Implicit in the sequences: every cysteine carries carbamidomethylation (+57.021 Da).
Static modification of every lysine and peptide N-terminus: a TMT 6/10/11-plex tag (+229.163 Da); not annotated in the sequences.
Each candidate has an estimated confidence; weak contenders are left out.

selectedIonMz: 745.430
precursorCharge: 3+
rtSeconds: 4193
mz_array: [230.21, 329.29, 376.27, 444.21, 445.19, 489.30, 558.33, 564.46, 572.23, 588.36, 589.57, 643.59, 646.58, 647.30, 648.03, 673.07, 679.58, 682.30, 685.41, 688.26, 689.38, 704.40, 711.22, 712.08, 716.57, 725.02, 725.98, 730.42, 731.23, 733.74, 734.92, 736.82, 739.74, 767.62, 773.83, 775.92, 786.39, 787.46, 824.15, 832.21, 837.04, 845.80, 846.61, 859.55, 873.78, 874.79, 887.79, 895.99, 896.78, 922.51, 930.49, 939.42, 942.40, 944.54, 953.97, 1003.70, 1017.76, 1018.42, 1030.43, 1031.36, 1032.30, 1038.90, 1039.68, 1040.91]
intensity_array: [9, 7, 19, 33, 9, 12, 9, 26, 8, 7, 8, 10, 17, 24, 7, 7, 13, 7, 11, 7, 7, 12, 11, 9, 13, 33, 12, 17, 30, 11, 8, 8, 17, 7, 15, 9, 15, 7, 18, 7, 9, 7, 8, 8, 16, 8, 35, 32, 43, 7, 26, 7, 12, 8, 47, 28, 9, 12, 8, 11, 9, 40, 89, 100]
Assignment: unidentified

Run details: The material is from Homo sapiens. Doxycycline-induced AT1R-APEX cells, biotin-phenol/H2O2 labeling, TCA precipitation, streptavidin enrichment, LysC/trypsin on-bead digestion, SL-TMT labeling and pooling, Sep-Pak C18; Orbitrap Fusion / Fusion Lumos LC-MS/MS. The digesting enzyme was trypsin. The technique used to fragment the peptides was CID. Fragment tolerance: 0.5 m/z.